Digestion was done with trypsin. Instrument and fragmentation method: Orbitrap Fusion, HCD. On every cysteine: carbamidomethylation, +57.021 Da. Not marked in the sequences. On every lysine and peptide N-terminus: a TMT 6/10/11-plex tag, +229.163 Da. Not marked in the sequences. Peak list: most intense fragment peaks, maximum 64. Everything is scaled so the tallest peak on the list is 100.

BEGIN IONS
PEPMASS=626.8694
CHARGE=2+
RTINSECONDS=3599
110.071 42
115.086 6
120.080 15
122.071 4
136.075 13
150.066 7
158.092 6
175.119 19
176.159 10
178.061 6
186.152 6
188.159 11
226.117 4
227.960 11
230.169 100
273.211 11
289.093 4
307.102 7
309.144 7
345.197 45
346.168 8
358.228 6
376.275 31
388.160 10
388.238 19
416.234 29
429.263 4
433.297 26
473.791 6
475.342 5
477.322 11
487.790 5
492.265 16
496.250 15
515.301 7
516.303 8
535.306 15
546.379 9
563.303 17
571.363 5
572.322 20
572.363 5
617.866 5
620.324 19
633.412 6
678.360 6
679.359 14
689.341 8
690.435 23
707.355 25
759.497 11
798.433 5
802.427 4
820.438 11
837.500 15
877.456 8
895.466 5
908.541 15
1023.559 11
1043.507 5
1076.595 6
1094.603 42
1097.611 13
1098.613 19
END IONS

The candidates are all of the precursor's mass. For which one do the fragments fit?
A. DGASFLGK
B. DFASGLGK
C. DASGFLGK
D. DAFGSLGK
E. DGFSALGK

Final answer: D, DAFGSLGK. Ion types: b and y; matched: 8 for A, 11 for B, 10 for C, 14 for D and 8 for E.

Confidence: secure, 99%
Explained peaks: 376.275 = y1, 433.297 = y2, 546.379 = y3, 633.412 = y4, 690.435 = y5, 837.500 = y6, 908.541 = y7, 345.197 = b1, 416.234 = b2, 563.303 = b3, 620.324 = b4, 707.355 = b5, 820.438 = b6, 877.456 = b7, 689.341 = b5-H2O, 802.427 = b6-H2O, 388.238 = a2, 535.306 = a3, 679.359 = a5, 617.866 = parent-H2O++, 120.080 = imm. F, 230.169 = cleaved tag